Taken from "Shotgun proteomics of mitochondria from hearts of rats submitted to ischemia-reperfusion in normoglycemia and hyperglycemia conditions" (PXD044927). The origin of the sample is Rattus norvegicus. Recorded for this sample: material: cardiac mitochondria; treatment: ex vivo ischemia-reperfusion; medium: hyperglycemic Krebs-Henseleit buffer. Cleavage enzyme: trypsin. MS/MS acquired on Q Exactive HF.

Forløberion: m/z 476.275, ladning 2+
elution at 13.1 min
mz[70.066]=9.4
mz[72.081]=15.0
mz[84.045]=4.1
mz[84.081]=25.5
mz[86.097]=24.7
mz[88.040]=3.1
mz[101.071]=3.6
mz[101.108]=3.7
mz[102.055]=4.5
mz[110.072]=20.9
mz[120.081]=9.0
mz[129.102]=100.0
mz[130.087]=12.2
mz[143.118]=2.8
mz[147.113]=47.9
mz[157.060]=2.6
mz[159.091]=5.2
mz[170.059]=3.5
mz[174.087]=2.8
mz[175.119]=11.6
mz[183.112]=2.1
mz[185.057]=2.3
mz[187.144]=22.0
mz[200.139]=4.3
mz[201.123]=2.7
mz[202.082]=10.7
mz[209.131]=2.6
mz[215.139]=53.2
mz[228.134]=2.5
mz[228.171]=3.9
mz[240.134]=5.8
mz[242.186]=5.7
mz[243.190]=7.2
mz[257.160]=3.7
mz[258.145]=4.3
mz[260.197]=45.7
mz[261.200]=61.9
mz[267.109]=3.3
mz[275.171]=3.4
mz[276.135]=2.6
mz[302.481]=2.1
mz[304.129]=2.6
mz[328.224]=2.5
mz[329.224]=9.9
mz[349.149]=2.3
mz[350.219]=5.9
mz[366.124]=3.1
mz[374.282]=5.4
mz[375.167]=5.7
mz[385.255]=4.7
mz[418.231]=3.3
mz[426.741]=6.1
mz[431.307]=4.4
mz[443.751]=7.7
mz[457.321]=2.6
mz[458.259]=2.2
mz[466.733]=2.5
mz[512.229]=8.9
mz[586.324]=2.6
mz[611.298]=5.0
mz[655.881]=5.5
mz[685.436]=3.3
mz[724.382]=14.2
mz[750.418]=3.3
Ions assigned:
y1 +K 147.113
y2 +C[Nethylmaleimide] 375.167
y3 +H 512.229
y4 +V 611.298
y5 +L 724.382
y6^2 +K 426.741
b2 +VK 228.171
y1-H2O 129.102
y1-NH3 130.087
y6-NH3^2 418.231
internal LVH 350.219
imm(V) 72.081
imm(K-NH3) 84.081
imm(L/I) 86.097
imm(K) 101.108
imm(H) 110.072
Likeliest peptide: VKLVHC[Nethylmaleimide]K (prob. 99%)
Formula: C43H74N12O10S
Backbone bonds with an ion: 6 of 6
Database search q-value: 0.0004
Protein: Propionyl-CoA carboxylase alpha chain, mitochondrial (Pcca, P14882)
Residues whose order the peaks leave open: none